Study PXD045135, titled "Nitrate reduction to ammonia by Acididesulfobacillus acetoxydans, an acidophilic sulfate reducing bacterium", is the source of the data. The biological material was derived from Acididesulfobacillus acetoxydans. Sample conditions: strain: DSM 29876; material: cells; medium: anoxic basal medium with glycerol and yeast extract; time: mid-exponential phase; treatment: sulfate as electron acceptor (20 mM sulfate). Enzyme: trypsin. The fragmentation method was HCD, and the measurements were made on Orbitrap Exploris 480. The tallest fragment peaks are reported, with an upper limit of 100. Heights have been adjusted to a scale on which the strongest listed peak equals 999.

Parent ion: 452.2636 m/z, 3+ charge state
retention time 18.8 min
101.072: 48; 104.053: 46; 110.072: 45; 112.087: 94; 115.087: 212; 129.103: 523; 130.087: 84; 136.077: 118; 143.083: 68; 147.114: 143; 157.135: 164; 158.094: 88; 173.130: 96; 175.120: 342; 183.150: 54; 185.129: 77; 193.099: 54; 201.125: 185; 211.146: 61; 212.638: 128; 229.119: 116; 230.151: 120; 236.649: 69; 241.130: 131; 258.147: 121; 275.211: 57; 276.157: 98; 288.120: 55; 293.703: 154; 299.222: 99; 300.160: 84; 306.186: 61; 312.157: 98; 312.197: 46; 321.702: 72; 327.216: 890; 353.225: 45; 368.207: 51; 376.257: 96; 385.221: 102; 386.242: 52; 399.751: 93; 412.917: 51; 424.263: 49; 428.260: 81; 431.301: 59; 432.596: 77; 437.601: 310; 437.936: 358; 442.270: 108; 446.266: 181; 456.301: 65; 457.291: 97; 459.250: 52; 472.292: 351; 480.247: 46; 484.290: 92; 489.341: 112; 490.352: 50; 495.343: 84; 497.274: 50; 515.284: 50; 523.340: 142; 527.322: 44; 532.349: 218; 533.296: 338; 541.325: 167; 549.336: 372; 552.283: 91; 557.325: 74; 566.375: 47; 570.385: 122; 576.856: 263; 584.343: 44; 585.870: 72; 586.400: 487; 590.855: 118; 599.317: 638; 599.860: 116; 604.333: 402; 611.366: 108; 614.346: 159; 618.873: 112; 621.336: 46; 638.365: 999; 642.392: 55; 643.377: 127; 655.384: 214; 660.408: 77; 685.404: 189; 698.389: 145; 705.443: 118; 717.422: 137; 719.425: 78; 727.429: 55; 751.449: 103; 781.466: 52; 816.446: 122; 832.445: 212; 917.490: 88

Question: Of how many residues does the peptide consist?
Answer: Number of residues: 13.

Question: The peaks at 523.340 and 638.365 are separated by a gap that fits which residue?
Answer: The interval measures 115.025 and matches aspartate (D), residue mass 115.027.

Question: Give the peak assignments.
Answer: 147.11 [y1], 276.16 [y2], 446.27 [y4], 533.30 [y5], 604.33 [y6], 717.42 [y7], 832.45 [y8], 327.22 [b3], 212.64 [b4^2+], 523.34 [b5], 638.37 [b6], 751.45 [b7], 129.10 [y1-H2O], 130.09 [y1-NH3], 258.15 [y2-H2O], 515.28 [y5-H2O], 621.34 [b6-NH3], 299.22 [a3], 495.34 [a5], 312.16 [int(PVD)], 112.09 [Imm-R-NH3]

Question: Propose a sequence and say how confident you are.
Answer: RAVPVDLASGIEK
Match confidence: very strong
Probable co-eluting peptide: TRWLGIRPTVR, charge 3, m/z 452.28; its peaks: 175.12 [y1], 472.29 [y4], 557.33 [b4], 614.35 [b5], 727.43 [b6]